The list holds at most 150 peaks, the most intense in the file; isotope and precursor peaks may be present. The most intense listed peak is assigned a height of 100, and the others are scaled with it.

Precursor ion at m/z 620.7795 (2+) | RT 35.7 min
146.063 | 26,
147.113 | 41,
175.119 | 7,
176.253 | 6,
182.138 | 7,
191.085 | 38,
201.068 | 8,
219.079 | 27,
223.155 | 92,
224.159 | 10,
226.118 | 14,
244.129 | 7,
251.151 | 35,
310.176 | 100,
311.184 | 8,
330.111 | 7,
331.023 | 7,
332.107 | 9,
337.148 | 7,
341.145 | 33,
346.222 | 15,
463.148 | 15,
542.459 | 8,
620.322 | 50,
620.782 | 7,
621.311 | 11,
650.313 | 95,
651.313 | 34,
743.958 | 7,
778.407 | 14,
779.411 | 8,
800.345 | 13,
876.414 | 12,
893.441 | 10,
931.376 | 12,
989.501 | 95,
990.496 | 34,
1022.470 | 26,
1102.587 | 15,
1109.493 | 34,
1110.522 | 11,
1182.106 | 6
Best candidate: MSEDKPQDYK, 0.99
Molecular formula: C52H81N13O20S
Precursor error: +0.2 ppm
Matched intensity: 54%
Protein's organism: Homo sapiens
Precursor neutral mass: 1239.544 Da
Order not shown by the fragments: P6-D8
Assignments:
mz,ion
147.113,y1
191.085,a2
201.068,b2-H2O
219.079,b2
226.118,int PQ
244.129,int DK
310.176,y2
330.111,b3-H2O
332.107,int SED
341.145,int PQD
463.148,b4
620.782,p^2+
650.313,y5
651.313,y5 isotope
778.407,y6
779.411,y6 isotope
876.414,y7-NH3
893.441,y7
931.376,b8
1022.470,y8
1109.493,y9

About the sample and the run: Organism: Homo sapiens. Sample details: material: primary meningeal cells; extract: tryptic digest, total proteome. The protease used was trypsin. Measurements were performed with Q Exactive HF as the instrument.